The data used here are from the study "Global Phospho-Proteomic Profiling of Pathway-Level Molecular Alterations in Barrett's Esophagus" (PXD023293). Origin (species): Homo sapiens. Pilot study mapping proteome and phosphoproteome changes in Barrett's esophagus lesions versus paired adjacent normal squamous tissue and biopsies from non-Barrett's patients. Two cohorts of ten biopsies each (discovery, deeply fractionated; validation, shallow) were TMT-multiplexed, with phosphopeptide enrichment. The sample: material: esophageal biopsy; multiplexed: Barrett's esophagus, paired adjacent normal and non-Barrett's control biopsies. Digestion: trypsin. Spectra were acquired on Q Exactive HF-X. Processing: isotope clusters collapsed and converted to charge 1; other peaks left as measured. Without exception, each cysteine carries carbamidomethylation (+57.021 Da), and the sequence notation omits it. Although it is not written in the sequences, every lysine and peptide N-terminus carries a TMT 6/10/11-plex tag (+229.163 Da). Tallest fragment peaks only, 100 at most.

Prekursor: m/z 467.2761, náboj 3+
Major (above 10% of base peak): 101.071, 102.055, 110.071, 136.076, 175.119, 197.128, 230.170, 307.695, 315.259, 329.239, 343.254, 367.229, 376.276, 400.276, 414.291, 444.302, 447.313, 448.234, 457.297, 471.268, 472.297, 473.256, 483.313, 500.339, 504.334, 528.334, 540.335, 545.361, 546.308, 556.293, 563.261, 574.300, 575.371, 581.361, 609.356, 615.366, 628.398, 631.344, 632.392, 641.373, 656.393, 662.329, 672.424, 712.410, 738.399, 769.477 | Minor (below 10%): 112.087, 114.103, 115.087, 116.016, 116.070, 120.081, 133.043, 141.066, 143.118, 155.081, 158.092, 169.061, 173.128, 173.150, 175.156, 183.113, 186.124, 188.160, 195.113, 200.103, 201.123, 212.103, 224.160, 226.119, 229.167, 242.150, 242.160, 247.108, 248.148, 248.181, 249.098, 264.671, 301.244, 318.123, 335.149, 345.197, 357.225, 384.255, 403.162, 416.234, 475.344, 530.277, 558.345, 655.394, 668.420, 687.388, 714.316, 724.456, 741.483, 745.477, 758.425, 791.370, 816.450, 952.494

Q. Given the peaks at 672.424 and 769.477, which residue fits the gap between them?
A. For a gap of 97.053, the match is proline (P), with residue mass 97.053.

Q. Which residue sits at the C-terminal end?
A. It is lysine (K).

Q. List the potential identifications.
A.
#1 IACGPPQAK (prob. 99%)

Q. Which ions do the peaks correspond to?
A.
m/z 101.071: imm(Q)
m/z 133.043: imm(C(cam))
m/z 224.160: y2 2+
m/z 230.170: whole tag
m/z 315.259: a1
m/z 343.254: b1
m/z 376.276: y1
m/z 414.291: b2
m/z 447.313: y2
m/z 558.345: y3-NH3
m/z 575.371: y3
m/z 631.344: b4
m/z 655.394: y4-NH3
m/z 672.424: y4
m/z 769.477: y5

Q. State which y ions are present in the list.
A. y1, y2, y3, y4 and y5.

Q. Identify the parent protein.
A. Protein PRRC2C (PRRC2C, Q9Y520), residues 221 to 229.